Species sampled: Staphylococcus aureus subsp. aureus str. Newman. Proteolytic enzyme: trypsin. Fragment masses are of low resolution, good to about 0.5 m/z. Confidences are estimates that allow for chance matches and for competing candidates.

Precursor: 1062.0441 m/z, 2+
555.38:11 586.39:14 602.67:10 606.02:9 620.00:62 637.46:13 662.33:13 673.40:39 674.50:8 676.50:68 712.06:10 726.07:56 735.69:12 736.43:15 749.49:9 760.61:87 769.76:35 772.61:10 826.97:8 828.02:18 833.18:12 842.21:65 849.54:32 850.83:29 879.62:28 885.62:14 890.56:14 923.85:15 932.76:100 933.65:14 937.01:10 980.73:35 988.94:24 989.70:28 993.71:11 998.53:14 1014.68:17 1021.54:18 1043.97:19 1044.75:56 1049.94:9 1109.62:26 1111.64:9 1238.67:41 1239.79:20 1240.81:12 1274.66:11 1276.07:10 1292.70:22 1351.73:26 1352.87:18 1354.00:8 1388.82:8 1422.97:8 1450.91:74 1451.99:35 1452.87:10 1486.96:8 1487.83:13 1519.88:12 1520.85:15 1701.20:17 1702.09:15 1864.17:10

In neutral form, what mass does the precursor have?
In daltons, 2122.074, from (m/z − 1.00728) × 2.

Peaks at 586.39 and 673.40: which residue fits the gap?
Difference 87.01, in line with serine (S) (residue mass 87.03).

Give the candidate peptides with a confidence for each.
HIDRDVIMEELVSYYLK
Reliability: very strong
Other contenders: none

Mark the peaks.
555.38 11 b9++
586.39 14 y4
602.67 10 ?
606.02 9 ?
620.00 62 b10++
637.46 13 b5
662.33 13 ?
673.40 39 y5
674.50 8 y5 isotope
676.50 68 b11++
712.06 10 ?
726.07 56 b12++
735.69 12 ?
736.43 15 b6
749.49 9 ?
760.61 87 ?
769.76 35 b13++
772.61 10 y6
826.97 8 ?
828.02 18 ?
833.18 12 ?
842.21 65 ?
849.54 32 b7
850.83 29 ?
879.62 28 y14++
885.62 14 y7
890.56 14 ?
923.85 15 ?
932.76 100 b15++
933.65 14 ?
937.01 10 y15++
980.73 35 ?
988.94 24 ?
989.70 28 ?
993.71 11 y16++
998.53 14 ?
1014.68 17 y8
1021.54 18 ?
1043.97 19 ?
1044.75 56 ?
1049.94 9 ?
1109.62 26 b9
1111.64 9 ?
1238.67 41 b10
1239.79 20 b10 isotope
1240.81 12 ?
1274.66 11 y10
1276.07 10 ?
1292.70 22 ?
1351.73 26 b11
1352.87 18 b11 isotope
1354.00 8 ?
1388.82 8 ?
1422.97 8 ?
1450.91 74 b12
1451.99 35 b12 isotope
1452.87 10 ?
1486.96 8 y12
1487.83 13 ?
1519.88 12 b13-H2O
1520.85 15 b13-NH3
1701.20 17 ?
1702.09 15 ?
1864.17 10 ?

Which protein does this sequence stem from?
UPF0297 protein NWMN_1518 (NWMN_1518, A6QHF8), residues 66 to 82.

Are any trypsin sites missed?
It contains 1, located after R4.

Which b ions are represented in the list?
b5, b6, b7, b9, b10, b11, b12, b13 and b15.